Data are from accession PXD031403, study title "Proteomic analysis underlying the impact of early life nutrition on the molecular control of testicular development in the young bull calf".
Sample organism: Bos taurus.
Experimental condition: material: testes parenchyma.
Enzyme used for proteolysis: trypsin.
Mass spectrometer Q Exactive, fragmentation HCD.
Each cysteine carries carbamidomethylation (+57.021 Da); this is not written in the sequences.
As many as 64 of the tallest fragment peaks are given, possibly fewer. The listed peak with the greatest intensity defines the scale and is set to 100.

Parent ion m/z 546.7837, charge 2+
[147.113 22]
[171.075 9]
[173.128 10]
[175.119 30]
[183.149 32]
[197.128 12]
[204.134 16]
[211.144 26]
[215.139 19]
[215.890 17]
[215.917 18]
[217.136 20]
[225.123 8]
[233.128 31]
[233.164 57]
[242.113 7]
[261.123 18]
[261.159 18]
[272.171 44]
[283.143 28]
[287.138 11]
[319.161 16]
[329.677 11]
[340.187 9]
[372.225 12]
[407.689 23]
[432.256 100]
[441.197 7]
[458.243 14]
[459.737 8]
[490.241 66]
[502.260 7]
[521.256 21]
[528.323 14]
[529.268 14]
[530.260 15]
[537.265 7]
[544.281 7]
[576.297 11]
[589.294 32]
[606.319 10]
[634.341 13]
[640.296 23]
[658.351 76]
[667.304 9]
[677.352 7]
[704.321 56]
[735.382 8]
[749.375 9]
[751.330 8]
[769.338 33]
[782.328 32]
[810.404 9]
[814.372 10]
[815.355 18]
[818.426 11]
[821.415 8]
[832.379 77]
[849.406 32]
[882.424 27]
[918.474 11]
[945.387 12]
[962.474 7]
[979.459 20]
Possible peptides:
- LPLEGSTM(ox)TK, confident, 99%
Theoretical neutral mass: 1091.5533 Da
Backbone bonds with an ion: 5 of 9
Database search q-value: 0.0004
Precursor neutral mass: 1091.553 Da
Order not shown by the fragments: G5-T9
Peak assignments: 147.11 -> y1, 183.15 -> a2, 211.14 -> b2, 458.24 -> y9-CH4SO^2, 490.24 -> y9^2, 576.30 -> y6-CH4SO, 640.30 -> y6, 751.33 -> y7-H2O, 769.34 -> y7, 818.43 -> y8-CH4SO, 882.42 -> y8